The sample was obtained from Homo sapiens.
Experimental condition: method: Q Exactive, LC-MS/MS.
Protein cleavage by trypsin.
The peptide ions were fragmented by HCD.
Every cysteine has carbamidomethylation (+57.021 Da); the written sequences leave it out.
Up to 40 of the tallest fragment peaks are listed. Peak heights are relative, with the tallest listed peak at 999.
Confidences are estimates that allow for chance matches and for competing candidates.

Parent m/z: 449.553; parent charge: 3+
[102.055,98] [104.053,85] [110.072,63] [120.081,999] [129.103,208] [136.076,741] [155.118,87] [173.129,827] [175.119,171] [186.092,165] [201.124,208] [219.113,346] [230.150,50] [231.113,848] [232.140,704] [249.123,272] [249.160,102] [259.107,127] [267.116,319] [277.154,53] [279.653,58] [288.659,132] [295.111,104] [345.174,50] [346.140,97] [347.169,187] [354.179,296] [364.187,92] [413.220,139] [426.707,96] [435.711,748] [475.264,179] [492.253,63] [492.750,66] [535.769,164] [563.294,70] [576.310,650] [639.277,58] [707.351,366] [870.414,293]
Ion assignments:
* 175.119 = y1
* 232.140 = y2
* 347.169 = y3
* 475.264 = y4
* 576.310 = y5
* 288.659 = y5^2
* 707.351 = y6
* 354.179 = y6^2
* 870.414 = y7
* 435.711 = y7^2
* 492.253 = y8^2
* 535.769 = y9^2
* 279.653 = y5-H2O^2
* 345.174 = y6-H2O^2
* 426.707 = y7-H2O^2
* 259.107 = b2-H2O
* 346.140 = b3-H2O
* 102.055 = a1
* 249.123 = a2
* 173.129 = internal SI-CO
* 201.124 = internal SI
* 230.150 = internal TK
* 249.160 = internal IY-CO
* 267.116 = internal YM-CO
* 277.154 = internal IY
* 295.111 = internal YM
* 364.187 = internal SIY
* 104.053 = immonium M
* 120.081 = immonium F
* 136.076 = immonium Y
* 492.750 = y8^2 13C
Possible sequences:
- EFSIYMTKDGR 99%
Molecular formula: C59H91N15O19S
Share of listed intensity explained: 81%
From protein: Aspartate aminotransferase, mitochondrial (GOT2, P00505)
Protein positions: 397-407
Organism: Homo sapiens
Precursor neutral mass: 1345.637 Da
Residues the ladder does not order: E1-F2